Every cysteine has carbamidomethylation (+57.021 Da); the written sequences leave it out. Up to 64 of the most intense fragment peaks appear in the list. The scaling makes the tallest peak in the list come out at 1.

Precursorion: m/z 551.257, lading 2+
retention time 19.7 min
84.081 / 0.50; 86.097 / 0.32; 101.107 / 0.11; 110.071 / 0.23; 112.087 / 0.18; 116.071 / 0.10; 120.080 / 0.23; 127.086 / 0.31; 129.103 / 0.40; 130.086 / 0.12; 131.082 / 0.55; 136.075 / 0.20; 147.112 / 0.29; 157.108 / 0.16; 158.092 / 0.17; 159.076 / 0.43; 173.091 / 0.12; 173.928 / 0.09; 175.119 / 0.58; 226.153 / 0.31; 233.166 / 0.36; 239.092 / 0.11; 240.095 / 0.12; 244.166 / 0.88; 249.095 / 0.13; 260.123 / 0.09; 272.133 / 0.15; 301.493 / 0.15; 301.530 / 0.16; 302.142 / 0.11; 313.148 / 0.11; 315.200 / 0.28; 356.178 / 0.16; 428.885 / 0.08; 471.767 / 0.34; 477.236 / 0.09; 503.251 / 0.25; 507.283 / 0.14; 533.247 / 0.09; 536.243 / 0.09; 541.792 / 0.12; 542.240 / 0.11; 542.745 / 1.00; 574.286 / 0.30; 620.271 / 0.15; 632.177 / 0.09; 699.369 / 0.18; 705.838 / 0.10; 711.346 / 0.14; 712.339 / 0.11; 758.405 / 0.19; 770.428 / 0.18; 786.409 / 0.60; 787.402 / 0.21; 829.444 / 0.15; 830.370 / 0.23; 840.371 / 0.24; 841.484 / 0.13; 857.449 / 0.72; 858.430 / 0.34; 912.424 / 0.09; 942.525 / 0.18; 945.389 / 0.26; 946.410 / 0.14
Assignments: 175.119: y1, 830.370: y7, 945.389: y8, 272.133: b2, 533.247: b4, 620.271: b5, 840.371: b7, 157.108: y1-H2O, 158.092: y1-NH3, 302.142: y3-NH3, 542.240: parent-H2O^2+, 542.745: parent-NH3^2+, 112.087: imm. R-NH3, 120.080: imm. F, 136.075: imm. Y
Assignment: RDFNSYGSR, high, 99%
Mods: none
Chemical formula: C46H68N16O16
Theoretical neutral mass: 1100.4999 Da
Intensity explained: 25%
Backbone bonds with an ion: 6 of 8
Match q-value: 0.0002
Protein match: Aconitate hydratase (acnA, A0ABY6IE04)
Protein's organism: Streptomyces peucetius

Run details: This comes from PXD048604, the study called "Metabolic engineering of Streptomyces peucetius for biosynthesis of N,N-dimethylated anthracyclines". Sample species: Streptomyces peucetius subsp. caesius. For digestion, trypsin was used. Precursors were fragmented using HCD; instrument: Q Exactive HF.